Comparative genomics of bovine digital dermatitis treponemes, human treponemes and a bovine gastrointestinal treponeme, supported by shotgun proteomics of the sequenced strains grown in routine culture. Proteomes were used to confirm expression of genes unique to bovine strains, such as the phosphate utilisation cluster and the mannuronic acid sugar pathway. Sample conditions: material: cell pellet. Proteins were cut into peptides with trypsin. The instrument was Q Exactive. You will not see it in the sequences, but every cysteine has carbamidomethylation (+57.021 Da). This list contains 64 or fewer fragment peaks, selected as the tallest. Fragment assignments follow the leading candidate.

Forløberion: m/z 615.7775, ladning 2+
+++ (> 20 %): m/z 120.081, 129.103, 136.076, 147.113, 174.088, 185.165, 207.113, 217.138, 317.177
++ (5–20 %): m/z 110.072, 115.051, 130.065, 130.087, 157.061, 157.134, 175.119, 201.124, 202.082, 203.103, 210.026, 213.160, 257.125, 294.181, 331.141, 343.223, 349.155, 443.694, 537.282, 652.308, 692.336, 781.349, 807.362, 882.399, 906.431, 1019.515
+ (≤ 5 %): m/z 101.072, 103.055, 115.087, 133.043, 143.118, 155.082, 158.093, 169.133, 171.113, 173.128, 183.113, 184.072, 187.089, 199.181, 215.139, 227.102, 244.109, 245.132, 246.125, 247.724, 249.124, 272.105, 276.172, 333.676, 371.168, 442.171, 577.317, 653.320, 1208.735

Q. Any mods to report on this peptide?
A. Nope.

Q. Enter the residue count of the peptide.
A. Its length is 10 residues.

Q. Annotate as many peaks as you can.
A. 120.081 is Imm-F; 129.103 is y(1)-H2O; 130.087 is y(1)-NH3; 147.113 is y(1); 174.088 is a(2); 184.072 is b(2)-H2O; 202.082 is b(2); 276.172 is y(2)-H2O; 294.181 is y(2); 331.141 is b(3)-H2O; 349.155 is b(3); 537.282 is y(4); 652.308 is y(5); 781.349 is y(6); 882.399 is y(7)

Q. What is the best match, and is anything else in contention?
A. {"NSFTEDGWFK": 0.99}
Probable second peptide in the scan: VLIVDDSALMR, charge 2, m/z 616.34; its peaks: 175.119 is y(1); 213.160 is b(2); 577.317 is y(5); 692.336 is y(6); 807.362 is y(7); 906.431 is y(8); 1019.515 is y(9)